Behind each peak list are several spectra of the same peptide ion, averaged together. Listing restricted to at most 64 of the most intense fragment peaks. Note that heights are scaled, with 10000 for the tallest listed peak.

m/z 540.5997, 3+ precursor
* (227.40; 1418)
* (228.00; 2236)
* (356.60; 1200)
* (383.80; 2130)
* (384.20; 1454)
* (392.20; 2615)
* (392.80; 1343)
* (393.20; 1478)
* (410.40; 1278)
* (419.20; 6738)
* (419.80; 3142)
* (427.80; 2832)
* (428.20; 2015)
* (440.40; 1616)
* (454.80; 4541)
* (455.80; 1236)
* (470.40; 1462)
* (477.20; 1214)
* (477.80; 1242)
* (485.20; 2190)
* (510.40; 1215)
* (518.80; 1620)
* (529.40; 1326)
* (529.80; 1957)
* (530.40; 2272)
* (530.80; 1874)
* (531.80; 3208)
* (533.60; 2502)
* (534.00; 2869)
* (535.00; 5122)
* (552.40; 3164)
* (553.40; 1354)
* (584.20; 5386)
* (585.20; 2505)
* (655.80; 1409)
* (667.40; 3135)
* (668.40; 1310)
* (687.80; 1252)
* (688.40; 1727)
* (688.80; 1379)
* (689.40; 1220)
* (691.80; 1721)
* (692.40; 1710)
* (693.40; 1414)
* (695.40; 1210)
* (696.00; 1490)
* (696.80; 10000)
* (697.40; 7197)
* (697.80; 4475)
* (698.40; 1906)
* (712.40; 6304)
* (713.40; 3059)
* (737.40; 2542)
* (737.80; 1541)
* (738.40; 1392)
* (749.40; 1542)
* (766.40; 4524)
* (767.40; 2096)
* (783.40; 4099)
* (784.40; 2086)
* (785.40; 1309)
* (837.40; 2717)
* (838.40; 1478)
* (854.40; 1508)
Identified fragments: 470.40 -> y3 | 584.20 -> y4 | 712.40 -> y5 | 783.40 -> y6 | 854.40 -> y7 | 427.80 -> y7^2+ | 477.20 -> y8^2+ | 696.80 -> y12^2+ | 552.40 -> b5 | 667.40 -> b6 | 766.40 -> b7 | 383.80 -> b7^2+ | 837.40 -> b8 | 419.20 -> b8^2+ | 454.80 -> b9^2+ | 518.80 -> b10^2+ | 655.80 -> b12^2+ | 737.40 -> b13^2+ | 553.40 -> b5 iso1 | 585.20 -> y4 iso1 | 668.40 -> b6 iso1 | 713.40 -> y5 iso1 | 767.40 -> b7 iso1 | 784.40 -> y6 iso1 | 838.40 -> b8 iso1
Plausible peptides:
1) LNPNIDVAAQNC(+57.02)YK (99%)
Formula: C69H110N20O23S
Cleavages seen: 10 of 13
Residues whose order the peaks leave open: L1-N2, P3-I5

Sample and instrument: Source species: Danio rerio. Fragmented using CID. Fragment m/z values are accurate only to about 0.5.